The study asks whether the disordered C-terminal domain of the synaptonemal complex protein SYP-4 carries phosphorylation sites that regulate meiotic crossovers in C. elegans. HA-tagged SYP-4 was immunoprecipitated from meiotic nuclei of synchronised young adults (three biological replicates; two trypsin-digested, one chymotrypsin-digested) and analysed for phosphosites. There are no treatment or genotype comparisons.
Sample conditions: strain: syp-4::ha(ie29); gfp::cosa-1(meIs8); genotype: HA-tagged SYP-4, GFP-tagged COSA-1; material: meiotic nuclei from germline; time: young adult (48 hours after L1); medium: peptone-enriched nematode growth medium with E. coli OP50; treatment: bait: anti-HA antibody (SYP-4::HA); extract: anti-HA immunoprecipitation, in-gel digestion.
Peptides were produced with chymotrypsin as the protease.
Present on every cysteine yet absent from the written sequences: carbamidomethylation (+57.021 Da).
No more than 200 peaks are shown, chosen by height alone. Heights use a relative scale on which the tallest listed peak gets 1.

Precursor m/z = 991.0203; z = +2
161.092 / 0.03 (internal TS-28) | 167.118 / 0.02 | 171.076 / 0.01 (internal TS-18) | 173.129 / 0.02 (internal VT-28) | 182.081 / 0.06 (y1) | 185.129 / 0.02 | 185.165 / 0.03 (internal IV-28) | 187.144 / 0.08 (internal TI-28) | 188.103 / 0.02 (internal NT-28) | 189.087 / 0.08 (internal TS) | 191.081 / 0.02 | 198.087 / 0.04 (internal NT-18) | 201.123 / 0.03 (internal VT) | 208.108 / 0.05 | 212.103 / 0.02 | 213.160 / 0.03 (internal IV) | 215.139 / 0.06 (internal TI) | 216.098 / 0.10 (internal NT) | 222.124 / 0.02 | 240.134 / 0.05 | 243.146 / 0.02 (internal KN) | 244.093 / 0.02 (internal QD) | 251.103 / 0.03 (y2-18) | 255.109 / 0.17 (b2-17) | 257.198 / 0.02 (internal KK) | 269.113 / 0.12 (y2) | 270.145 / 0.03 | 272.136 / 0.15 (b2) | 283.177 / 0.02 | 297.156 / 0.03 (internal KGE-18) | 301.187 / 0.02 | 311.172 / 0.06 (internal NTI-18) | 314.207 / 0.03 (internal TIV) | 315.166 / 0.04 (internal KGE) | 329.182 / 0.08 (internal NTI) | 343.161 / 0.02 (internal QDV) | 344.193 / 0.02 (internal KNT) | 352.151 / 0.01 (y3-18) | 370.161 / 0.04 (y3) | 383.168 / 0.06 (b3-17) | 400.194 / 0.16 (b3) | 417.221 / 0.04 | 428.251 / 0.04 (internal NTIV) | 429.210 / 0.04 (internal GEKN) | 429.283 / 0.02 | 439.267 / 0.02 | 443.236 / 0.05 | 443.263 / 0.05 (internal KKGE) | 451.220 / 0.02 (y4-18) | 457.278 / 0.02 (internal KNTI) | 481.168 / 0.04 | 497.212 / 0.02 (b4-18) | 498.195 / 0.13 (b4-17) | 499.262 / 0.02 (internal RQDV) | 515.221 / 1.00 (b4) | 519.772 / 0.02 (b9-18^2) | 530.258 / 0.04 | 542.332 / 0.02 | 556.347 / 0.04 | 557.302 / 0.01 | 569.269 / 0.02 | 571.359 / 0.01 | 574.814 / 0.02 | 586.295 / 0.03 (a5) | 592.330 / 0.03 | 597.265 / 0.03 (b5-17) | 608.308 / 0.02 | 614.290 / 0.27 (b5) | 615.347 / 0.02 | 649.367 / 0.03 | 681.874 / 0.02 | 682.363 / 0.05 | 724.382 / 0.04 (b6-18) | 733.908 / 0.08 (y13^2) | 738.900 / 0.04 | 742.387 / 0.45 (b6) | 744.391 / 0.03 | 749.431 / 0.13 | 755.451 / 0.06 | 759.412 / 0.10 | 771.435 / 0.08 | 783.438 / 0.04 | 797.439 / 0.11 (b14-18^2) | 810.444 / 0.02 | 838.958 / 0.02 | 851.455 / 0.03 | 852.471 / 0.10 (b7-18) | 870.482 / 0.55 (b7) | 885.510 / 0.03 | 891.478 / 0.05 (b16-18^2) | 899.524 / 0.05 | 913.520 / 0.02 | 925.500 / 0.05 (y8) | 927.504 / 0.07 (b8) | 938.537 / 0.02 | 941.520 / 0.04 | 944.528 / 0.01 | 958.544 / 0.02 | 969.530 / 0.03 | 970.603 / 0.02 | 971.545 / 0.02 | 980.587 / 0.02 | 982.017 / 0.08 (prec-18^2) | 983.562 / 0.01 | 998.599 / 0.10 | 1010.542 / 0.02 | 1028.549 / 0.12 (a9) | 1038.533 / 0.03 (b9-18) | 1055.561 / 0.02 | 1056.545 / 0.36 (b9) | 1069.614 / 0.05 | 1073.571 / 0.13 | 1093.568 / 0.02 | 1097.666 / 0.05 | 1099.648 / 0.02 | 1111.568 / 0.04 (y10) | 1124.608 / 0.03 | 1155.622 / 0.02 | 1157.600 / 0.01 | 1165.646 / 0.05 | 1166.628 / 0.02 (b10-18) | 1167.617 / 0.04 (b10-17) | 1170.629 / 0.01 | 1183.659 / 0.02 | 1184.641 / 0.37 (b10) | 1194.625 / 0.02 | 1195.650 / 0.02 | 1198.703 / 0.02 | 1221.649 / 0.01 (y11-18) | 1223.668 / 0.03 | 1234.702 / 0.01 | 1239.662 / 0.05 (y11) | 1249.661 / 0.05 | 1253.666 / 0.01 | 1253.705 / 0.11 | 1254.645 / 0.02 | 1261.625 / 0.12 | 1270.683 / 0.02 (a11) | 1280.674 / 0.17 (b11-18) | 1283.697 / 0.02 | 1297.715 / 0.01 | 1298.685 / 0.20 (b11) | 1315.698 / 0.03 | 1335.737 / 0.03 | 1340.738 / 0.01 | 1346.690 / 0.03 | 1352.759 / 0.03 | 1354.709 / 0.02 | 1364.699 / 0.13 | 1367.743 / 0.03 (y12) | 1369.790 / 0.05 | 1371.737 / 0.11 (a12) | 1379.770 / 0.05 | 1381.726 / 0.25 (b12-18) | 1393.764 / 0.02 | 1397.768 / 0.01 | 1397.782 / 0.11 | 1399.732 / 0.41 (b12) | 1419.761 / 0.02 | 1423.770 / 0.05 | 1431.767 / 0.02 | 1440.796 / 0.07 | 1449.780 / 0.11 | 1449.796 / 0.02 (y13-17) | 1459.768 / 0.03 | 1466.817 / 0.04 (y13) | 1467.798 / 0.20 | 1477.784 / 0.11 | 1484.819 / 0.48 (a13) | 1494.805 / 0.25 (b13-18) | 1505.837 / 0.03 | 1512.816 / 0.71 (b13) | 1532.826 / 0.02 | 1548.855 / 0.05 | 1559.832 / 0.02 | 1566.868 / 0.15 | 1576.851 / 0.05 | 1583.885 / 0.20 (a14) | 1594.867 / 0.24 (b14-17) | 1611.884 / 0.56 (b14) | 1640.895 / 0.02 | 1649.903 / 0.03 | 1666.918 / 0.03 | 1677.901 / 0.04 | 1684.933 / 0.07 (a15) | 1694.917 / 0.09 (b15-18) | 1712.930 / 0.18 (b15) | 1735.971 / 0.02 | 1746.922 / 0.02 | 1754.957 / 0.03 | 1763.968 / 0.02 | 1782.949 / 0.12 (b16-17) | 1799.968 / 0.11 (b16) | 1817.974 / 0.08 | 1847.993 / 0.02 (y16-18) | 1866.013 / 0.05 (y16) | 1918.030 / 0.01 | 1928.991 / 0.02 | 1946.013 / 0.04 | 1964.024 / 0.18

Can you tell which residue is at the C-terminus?
Tyrosine, Y.

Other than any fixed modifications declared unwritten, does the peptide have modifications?
No, there is none to report.

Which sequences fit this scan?
  DRQDVKKGEKNTIVTSY [very high, 99%]

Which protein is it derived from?
Probable aconitate hydratase, mitochondrial (aco-2, P34455), residues 453 to 469.

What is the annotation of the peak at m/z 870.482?
The signal at m/z 870.482 is annotated b7: the first 7 residues (DRQDVKK), charge 1+.

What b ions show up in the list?
b2, b3, b4, b5, b6, b7, b8, b9, b10, b11, b12, b13, b14, b15 and b16.

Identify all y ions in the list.
y1, y2, y3, y8, y10, y11, y12, y13 and y16.